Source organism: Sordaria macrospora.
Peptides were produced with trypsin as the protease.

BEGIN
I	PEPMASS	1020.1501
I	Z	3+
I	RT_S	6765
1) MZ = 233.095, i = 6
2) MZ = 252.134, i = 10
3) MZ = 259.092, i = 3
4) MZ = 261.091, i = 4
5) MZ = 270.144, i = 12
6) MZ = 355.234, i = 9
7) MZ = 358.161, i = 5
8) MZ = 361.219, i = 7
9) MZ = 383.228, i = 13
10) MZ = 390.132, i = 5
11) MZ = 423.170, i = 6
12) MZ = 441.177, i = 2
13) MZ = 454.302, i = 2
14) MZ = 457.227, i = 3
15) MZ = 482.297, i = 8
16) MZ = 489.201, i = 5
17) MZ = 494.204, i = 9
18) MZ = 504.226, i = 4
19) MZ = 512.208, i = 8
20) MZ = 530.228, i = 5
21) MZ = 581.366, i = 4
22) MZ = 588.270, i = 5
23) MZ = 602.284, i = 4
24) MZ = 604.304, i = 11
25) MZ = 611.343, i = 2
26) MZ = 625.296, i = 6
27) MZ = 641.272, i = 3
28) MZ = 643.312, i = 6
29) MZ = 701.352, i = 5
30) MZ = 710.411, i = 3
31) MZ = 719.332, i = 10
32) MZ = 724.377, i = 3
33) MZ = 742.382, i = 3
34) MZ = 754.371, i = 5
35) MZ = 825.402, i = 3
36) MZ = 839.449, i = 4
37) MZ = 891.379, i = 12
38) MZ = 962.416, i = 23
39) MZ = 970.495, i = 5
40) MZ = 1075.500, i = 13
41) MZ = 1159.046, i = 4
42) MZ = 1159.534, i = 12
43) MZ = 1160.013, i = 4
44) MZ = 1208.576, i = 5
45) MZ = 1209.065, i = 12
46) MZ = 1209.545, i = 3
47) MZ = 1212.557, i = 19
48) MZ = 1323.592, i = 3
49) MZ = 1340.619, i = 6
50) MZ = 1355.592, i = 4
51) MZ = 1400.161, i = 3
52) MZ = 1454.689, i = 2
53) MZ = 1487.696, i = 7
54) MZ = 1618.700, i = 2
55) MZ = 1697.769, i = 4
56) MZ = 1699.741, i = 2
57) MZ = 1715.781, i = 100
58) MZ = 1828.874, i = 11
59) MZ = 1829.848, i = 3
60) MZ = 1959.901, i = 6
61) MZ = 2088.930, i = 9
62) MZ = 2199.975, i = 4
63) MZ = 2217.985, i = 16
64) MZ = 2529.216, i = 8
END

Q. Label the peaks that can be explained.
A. 361.219 y3 | 604.304 y5 | 719.332 y6 | 891.379 y8 | 962.416 y9 | 1075.500 y10 | 1212.557 y11 | 1340.619 y12 | 1487.696 y13 | 1715.781 y15 | 1828.874 y16 | 1959.901 y17 | 2088.930 y18 | 2217.985 y19 | 1208.576 y21++ | 2529.216 y22 | 261.091 b2 | 530.228 b5 | 643.312 b6 | 742.382 b7 | 970.495 b9 | 1323.592 y12-NH3 | 1697.769 y15-H2O | 2199.975 y19-H2O | 441.177 b4-H2O | 625.296 b6-H2O | 724.377 b7-H2O | 1829.848 b16-NH3 | 233.095 a2 | 252.134 internal PTA-H2O | 259.092 internal EE | 270.144 internal PTA | 358.161 internal VEE | 383.228 internal PTAI | 390.132 internal EEM | 457.227 internal VVEE | 482.297 internal PTAIV | 489.201 internal VEEM | 504.226 internal PMFQ | 581.366 internal PTAIVV | 754.371 internal PMFQHL

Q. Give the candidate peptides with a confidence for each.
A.
1) EMPTAIVVEEMIPMFQHLAGDDQDSVR: very strong

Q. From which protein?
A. Protein phosphatase PP2A regulatory subunit A (SMACR_01919, A0A8S8ZHQ9), residues 196 to 222.